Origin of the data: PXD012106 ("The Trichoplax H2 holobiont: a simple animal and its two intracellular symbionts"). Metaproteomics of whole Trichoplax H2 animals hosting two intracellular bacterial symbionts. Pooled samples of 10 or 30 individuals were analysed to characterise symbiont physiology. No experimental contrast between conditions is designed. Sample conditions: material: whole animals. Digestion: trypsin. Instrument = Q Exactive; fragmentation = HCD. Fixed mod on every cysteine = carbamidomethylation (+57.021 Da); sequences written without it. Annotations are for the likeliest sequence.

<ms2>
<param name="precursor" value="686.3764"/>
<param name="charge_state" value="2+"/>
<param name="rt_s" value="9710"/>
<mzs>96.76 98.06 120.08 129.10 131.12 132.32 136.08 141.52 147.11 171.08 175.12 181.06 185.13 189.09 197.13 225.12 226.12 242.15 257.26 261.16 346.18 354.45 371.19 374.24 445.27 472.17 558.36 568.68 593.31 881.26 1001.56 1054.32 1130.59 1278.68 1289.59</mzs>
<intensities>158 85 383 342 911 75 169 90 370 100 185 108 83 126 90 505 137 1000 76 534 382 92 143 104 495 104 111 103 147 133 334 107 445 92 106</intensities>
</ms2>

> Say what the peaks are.
y1 +K at 147.11 | y2 +N at 261.16 | y3 +I at 374.24 | y4 +A at 445.27 | y5 +L at 558.36 | y9 at 1001.56 | b2 +LQ at 242.15 | b3 +E at 371.19 | y1-H2O at 129.10 | b2-NH3 at 225.12

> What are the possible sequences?
LQESDQILAINK (99%)

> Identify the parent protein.
PDZ domain-containing protein (TRIADDRAFT_27973, B3S1C8, Trichoplax adhaerens), residues 165 to 176.